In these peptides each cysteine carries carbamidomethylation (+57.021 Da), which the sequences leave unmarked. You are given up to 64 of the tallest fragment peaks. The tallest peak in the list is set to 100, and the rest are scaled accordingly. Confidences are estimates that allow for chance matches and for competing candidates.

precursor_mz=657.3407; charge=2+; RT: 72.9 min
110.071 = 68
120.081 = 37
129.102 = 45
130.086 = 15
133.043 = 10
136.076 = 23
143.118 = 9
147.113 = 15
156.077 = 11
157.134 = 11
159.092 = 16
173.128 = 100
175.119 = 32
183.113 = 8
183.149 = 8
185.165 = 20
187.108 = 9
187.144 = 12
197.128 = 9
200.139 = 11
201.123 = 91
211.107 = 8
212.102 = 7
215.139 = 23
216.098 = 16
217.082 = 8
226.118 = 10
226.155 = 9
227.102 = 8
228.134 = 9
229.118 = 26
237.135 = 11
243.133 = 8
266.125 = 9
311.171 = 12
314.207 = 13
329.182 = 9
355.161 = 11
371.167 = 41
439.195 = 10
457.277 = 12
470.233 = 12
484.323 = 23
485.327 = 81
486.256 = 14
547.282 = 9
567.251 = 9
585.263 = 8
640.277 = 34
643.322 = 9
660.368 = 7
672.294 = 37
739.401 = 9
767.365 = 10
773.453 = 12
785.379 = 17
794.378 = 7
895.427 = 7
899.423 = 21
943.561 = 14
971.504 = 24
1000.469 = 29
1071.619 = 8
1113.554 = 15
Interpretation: SILTNISDVHQS
Estimated confidence: 0.99
Competing matches: nothing close
Mods: none
Elemental formula: C55H92N16O21
Calculated mass: 1312.6623 Da
Matched intensity: 50%
Bonds covered: 8 of 11
Specificity: one end was not made by the enzyme
Order not fixed by the main ion series: S1-I2, H10-S12
Peak identities: 371.167: y3+, 470.233: y4+, 585.263: y5+, 672.294: y6+, 785.379: y7+, 899.423: y8+, 1000.469: y9+, 1113.554: y10+, 201.123: b2+, 314.207: b3+, 216.098: y2-H2O+, 217.082: y2-NH3+, 567.251: y5-H2O+, 767.365: y7-H2O+, 183.113: b2-H2O+, 173.128: a2+, 187.144: internal-LT-CO, 197.128: internal-LT-H2O, 200.139: internal-NI-CO, 215.139: internal-LT, 228.134: internal-NI, 237.135: internal-VH, 266.125: internal-HQ, 311.171: internal-LTN-H2O, 329.182: internal-LTN, 439.195: internal-SDVH, 110.071: imm. H

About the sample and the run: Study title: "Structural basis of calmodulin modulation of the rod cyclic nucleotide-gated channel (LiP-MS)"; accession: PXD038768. The analysed material came from Bos taurus. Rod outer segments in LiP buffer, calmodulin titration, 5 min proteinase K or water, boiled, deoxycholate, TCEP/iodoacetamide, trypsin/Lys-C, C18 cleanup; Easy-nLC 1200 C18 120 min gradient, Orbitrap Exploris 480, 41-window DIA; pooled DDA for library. Protease for the digest: trypsin. The measurements used Orbitrap Exploris 480 as the mass spectrometer and HCD for fragmentation.